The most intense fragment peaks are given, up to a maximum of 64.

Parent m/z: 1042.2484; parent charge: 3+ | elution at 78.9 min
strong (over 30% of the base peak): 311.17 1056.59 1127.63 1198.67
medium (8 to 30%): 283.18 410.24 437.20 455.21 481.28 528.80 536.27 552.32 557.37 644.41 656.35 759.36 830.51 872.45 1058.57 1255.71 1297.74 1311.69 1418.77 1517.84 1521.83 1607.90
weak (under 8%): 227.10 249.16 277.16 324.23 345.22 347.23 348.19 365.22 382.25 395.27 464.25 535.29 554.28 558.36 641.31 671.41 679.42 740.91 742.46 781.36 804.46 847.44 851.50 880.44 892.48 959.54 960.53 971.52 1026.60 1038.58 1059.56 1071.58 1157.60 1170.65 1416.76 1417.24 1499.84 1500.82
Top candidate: YLAPLLAGNLTAGYVPNVVAAPESVSPLTVK [confident, 99%]
Modified residues: none | Formula: C145H234N34O42 | Calculated monoisotopic mass: 3123.7220 Da | Precursor error: +0.4 ppm | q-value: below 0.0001 | Measured neutral mass: 3123.723 Da | Stretches of unproven order: Y1-L2, P4-L6, G8-L10, T11-G13, P16-V18, V19-A21, E23-S26, P27-L28, T29-K31
Identified fragments:
  347.23 y3
  557.37 y5
  959.54 y9
  1056.59 y10
  528.80 y10 2+
  1297.74 y13
  1607.90 y16
  804.46 y16 2+
  277.16 b2
  348.19 b3
  671.41 b6
  742.46 b7
  1026.60 b10
  1255.71 b13
  1418.77 b14
  1517.84 b15
  1038.58 y10-H2O
  1499.84 b15-H2O
  1500.82 b15-NH3
  249.16 a2
  227.10 internal PE
  311.17 internal VPN
  324.23 internal PLL
  395.27 internal LAPL
  410.24 internal VPNV
  481.28 internal PNVVA
  552.32 internal PNVVAA

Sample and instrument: Sample organism: Maribacter sp. MAR_2009_72. Recorded for this sample: strain: MAR_2009_72 (DSM 29384); material: cells; medium: HaHa_100V with 0.3 g/L casamino acids; treatment: galactose; dose: 2 g/L; time: harvest at OD600 0.25. Proteolysis: trypsin. MS/MS on Q Exactive HF, fragmentation by HCD.